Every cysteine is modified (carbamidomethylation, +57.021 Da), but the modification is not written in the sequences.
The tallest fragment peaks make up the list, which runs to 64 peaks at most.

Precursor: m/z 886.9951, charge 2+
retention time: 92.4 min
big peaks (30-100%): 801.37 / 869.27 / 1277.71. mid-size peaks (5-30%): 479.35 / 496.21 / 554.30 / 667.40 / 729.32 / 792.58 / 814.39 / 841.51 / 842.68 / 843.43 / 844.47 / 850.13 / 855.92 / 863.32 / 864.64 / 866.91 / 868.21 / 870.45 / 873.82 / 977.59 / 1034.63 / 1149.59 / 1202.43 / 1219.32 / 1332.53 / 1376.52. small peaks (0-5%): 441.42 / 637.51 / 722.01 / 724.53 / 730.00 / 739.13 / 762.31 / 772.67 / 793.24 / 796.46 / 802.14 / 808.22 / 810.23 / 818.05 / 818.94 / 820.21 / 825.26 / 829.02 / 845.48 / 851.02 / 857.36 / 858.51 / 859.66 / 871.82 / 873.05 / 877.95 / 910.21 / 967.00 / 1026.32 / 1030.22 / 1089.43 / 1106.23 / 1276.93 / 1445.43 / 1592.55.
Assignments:
554.30  y4
667.40  y5 +I
863.32  y7 +PV
977.59  y8 +N
1034.63  y9 +G
1149.59  y10 +D
1277.71  y11 +Q
801.37  y14^2 +PQV
496.21  b5
739.13  b7 +QD
910.21  b9 +GN
1332.53  b13
1089.43  b11-17
1202.43  b12-17
877.95  p-18^2
Top candidate: GNPQVQDGNPVILLFR(+6.02), 0.99
Modifications: a heavy SILAC label on R16
Chemical formula: C73[13C]6H127N23O23
Monoisotopic mass: 1771.9676 Da
Mass error: +4.5 ppm
Share of listed intensity explained: 45%

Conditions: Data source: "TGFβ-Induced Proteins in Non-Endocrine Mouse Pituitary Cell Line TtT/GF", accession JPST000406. The biological material was derived from Mus musculus. Sample details: strain: TtT/GF; material: cultured cells; silac mix: vehicle (light) and SB431542 TGFβ receptor I inhibitor (heavy); fraction: fraction 14. Peptides were produced with trypsin as the protease. The peptides were measured on LTQ Orbitrap. Fragment tolerance: 0.5 m/z.